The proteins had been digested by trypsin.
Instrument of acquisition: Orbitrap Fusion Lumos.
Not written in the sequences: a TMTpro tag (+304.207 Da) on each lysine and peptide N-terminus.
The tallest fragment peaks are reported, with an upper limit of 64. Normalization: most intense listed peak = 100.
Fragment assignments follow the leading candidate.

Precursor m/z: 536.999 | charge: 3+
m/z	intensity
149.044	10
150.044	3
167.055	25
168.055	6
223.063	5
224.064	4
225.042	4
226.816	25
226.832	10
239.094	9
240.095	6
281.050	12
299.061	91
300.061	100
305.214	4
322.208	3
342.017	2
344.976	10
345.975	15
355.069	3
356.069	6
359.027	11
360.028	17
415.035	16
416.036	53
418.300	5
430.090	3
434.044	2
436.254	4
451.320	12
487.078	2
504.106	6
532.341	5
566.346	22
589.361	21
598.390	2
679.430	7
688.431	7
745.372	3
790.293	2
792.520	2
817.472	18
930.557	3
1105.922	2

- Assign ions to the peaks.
  y2 = 566.346, b3 = 589.361, b5 = 817.472, y1 = 451.320, y3 = 679.430, b4 = 688.431, b1 = 418.300, b2 = 532.341, tag ion = 305.214, b6 = 930.557, y4 = 792.520

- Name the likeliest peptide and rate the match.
  LNGVELLDK
Match probability: 0.99

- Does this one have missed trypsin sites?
  Count: 0.

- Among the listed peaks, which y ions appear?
  y1, y2, y3 and y4.

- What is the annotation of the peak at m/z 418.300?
  The ion b1 accounts for m/z 418.300: the first residue (L), charge 1+.